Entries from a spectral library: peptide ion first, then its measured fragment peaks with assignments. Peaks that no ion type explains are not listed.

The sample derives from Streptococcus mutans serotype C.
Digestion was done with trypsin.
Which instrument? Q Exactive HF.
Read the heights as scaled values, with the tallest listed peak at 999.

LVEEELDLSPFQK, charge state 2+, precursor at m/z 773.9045
120.0809 218 [imm(F)]
129.1021 333 [y1-H2O]
147.1135 94 [y1]
185.1647 999 [a2]
201.1234 83 [int(LS)]
213.1593 469 [b2]
229.1189 164 [int(VE)]
231.0963 62 [int(EE-CO)]
241.0826 218 [int(EE-H2O)]
245.1294 65 [int(PF)]
257.1605 94 [y2-H2O]
259.0916 99 [int(EE)]
275.1719 102 [y2]
342.2046 82 [b3]
373.1873 174 [int(PFQ)]
422.2430 90 [y3]
519.2924 853 [y4]
606.3242 343 [y5]
719.4021 209 [y6]
834.4376 323 [y7]
947.5149 274 [y8]
1076.5540 187 [y9]
1205.5868 209 [y10]
1316.6250 98 [y11-H2O]
1334.6506 338 [y11]
Match probability: 99%

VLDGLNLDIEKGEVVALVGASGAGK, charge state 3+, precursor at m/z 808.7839
185.1647 858 [a2]
204.1346 220 [y2]
213.1597 280 [b2]
228.1346 157 [int(LN)]
286.1393 229 [int(LDG)]
328.1887 90 [b3]
332.1933 232 [y4]
385.2078 159 [b4]
399.2220 60 [int(LDGL)]
400.1829 56 [int(DGLN)]
419.2264 283 [y5]
456.2469 100 [int(LNLD)]
490.2652 128 [y6]
529.2763 53 [y7-H2O]
547.2832 999 [y7]
646.3527 575 [y8]
742.4051 58 [y9-NH3]
759.4380 345 [y9]
830.4721 530 [y10]
840.4445 55 [b8]
929.5431 352 [y11]
964.0234 113 [y20^2+]
1028.5984 147 [y12]
1106.5916 272 [y23^2+]
1214.6740 257 [y14]
1342.7557 60 [y15]
1471.7924 118 [y16]
Match probability: 99%

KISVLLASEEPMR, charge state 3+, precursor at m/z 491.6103
102.0551 202 [imm(E)]
175.1187 463 [y1]
187.1081 56 [int(SV)]
189.0863 154 [int(SE-CO)]
202.1092 153 [y3^2+]
217.0814 93 [int(SE)]
242.1862 54 [b2]
300.1912 74 [int(ISV)]
306.1589 71 [y2]
386.1873 184 [y3-NH3]
403.2116 999 [y3]
413.2741 61 [int(ISVL)]
428.2889 95 [b4]
513.3777 57 [a5]
514.2405 70 [y4-H2O]
532.2554 465 [y4]
541.3708 552 [b5]
661.2969 348 [y5]
748.3278 714 [y6]
801.3514 174 [y7-H2O]
819.3621 363 [y7]
914.4464 63 [y8-H2O]
Match probability: 99%